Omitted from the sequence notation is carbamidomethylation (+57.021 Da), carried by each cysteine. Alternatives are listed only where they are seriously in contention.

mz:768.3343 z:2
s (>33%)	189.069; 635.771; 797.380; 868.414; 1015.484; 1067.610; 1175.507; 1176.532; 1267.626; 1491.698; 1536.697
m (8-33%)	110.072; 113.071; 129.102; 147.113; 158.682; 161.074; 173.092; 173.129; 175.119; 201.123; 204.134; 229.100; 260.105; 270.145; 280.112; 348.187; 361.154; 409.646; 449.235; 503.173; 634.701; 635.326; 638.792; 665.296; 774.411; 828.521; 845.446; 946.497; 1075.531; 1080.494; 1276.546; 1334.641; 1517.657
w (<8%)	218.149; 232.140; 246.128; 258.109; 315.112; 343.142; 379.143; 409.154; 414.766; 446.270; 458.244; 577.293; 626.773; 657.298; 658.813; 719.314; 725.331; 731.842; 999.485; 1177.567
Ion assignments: {"129.102": "y1-18", "147.113": "y1", "161.074": "a2", "173.092": "int AT", "189.069": "b2", "204.134": "y2", "260.105": "b3", "343.142": "b4-18", "348.187": "y4", "361.154": "b4", "379.143": "int CFA", "409.154": "int TCF", "449.235": "y5", "503.173": "b5-18", "577.293": "y6", "665.296": "y13-18^2+", "797.380": "y8", "868.414": "y9", "1015.484": "y10", "1175.507": "y11"}
Peptide matches:
1. GMATCFAYGQTGSGK: 0.99
Mods: only the fixed ones
Molecular formula: C64H98N18O22S2
Share of listed intensity explained: 43%
Backbone bonds with an ion: 11 of 14
Neutral mass: 1534.654 Da

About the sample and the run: Sample species: Homo sapiens. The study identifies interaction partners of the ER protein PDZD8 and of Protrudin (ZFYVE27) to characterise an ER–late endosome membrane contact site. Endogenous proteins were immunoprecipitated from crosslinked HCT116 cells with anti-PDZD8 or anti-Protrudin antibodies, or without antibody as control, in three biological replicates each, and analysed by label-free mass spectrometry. The sample: strain: HCT116; material: cells; treatment: DSP crosslinking; extract: immunoprecipitation, on-bead tryptic digest. Protease used: trypsin. Measured on Q Exactive Plus. Multiply charged fragments may be listed at their singly charged m/z, since the data were charge-deconvoluted.